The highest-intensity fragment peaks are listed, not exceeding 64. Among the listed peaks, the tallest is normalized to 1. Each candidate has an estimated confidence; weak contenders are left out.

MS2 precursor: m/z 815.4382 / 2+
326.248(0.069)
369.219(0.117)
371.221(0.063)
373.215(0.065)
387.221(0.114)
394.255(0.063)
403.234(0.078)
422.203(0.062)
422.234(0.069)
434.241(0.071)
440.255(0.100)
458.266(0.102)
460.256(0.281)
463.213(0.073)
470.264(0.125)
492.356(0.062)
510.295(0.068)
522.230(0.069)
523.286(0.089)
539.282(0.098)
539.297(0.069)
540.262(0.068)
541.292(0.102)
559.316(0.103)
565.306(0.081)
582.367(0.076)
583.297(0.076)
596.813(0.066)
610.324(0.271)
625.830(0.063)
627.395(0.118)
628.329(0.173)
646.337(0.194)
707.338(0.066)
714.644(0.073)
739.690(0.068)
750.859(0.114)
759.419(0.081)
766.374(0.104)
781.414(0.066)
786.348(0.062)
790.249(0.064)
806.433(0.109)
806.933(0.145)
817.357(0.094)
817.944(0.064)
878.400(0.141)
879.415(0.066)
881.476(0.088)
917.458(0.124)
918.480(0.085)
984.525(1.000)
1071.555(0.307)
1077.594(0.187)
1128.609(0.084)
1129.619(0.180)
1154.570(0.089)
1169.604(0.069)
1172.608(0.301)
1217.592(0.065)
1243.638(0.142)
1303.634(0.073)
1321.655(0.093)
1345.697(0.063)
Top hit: ATITATSPGALWGLDR - near certain
Modifications: none
Calculated mass: 1628.8522 Da
Share of listed intensity explained: 46%
Measured neutral mass: 1628.862 Da
Specificity: one end was not made by the enzyme
Peak labels:
| m/z | ion |
|---|---|
| 369.219 | b4-H2O |
| 387.221 | b4 |
| 403.234 | y3 |
| 440.255 | b5-H2O |
| 458.266 | b5 |
| 460.256 | y4 |
| 541.292 | b6-H2O |
| 559.316 | b6 |
| 628.329 | b7-H2O |
| 646.337 | b7 |
| 759.419 | y6 |
| 806.433 | precursor-H2O^2 |
| 806.933 | precursor-NH3^2 |
| 984.525 | b11 |
| 1071.555 | y10 |
| 1172.608 | y11 |
| 1243.638 | y12 |

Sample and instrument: Species: Homo sapiens. Conditions of this sample: material: cerebral cortex; clinical group: Alzheimer disease; extract: sarkosyl-insoluble fraction. Proteolysis: trypsin. Instrument | timsTOF Pro.